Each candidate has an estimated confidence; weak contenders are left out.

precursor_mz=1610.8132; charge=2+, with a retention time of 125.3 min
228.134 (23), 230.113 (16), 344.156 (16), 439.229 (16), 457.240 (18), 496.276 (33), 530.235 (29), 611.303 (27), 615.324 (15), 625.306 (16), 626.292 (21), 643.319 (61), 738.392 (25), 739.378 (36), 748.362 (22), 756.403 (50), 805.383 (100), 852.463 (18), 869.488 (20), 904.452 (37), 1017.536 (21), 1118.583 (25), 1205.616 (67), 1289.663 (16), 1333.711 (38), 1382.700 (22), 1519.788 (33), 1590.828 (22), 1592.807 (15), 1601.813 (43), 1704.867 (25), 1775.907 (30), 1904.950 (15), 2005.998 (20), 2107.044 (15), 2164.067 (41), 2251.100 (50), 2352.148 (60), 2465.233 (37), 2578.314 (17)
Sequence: INTQWLLTSGTTEANAWKSTLVGHDTFTK - 99%
Bond coverage: 23 of 28
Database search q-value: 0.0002
Source protein: Streptavidin (P22629)
Neutral mass: 3219.612 Da
Peaks accounted for: b2 (228.134), internal-TQ (230.113), internal-NTQ (344.156), b4-H2O (439.229), b4 (457.240), y4 (496.276), internal-NTQW (530.235), y5 (611.303), a5 (615.324), b5-H2O (625.306), b5-NH3 (626.292), b5 (643.319), b6-H2O (738.392), b6-NH3 (739.378), y6 (748.362), b6 (756.403), y7 (805.383), b7-NH3 (852.463), b7 (869.488), y8 (904.452), y9 (1017.536), y10 (1118.583), y11 (1205.616), y24²⁺ (1289.663), y12 (1333.711), y25²⁺ (1382.700), y13 (1519.788), y14 (1590.828), prec-H2O²⁺ (1601.813), y15 (1704.867), y16 (1775.907), y17 (1904.950), y18 (2005.998), y19 (2107.044), y20 (2164.067), y21 (2251.100), y22 (2352.148), y23 (2465.233), y24 (2578.314)

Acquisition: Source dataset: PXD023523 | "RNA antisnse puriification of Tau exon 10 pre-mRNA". Species sampled: Homo sapiens. Sample conditions: strain: SH-SY5Y; material: cells; genotype: stably expressing Tau minigene; treatment: GAPDH mRNA probe pull-down (control); extract: RNA antisense purification after UV crosslinking. Enzyme used for proteolysis: trypsin. Fragment spectra were generated by HCD and measured on Q Exactive HF.